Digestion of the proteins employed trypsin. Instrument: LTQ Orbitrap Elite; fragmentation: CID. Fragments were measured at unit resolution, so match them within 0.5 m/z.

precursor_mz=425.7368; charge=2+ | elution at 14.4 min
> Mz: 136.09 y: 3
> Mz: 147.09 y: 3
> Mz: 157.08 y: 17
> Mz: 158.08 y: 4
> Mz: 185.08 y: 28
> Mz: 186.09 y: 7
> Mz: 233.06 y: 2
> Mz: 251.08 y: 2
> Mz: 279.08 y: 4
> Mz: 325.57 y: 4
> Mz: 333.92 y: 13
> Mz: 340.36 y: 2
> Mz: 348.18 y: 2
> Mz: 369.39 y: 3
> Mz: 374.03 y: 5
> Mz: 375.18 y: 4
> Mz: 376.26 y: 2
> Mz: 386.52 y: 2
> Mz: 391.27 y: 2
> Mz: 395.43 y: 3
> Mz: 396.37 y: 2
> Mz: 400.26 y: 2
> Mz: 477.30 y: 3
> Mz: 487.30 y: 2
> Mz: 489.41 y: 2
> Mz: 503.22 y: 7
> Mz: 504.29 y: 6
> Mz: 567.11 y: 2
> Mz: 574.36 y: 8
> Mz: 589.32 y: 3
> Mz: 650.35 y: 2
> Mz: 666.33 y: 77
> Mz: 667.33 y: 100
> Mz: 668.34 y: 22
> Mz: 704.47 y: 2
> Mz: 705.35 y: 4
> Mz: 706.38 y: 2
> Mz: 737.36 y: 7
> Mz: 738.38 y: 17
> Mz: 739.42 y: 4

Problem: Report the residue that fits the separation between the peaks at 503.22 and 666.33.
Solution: Between the peaks lies a gap of 163.11, matching tyrosine (Y), for which the residue mass is 163.06.

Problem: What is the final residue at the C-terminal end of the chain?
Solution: Lysine [K].

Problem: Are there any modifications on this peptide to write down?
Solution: None.

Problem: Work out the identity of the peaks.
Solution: y1 147.09 | y4 503.22 | y5 666.33 | y5++ 333.92 | y6 737.36 | b2 185.08 | b3 348.18 | b4 477.30 | b6 704.47 | a2 157.08 | imm. Y 136.09

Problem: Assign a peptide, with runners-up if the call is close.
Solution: LAYEVQK
Estimated probability: 98%